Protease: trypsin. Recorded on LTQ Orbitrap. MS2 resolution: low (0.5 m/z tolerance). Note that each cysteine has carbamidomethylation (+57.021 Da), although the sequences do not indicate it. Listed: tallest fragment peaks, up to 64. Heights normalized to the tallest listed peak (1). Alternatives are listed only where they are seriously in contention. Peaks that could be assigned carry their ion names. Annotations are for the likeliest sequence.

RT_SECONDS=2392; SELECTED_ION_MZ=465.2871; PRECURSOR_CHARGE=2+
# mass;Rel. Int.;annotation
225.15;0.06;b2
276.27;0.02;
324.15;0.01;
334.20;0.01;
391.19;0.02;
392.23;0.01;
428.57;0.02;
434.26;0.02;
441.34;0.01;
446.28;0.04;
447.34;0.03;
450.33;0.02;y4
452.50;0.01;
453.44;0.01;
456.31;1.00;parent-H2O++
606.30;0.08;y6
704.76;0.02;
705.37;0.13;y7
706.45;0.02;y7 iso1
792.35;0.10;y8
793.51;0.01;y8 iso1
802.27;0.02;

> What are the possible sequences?
HSVGVVIGR[+6.0201] (0.98)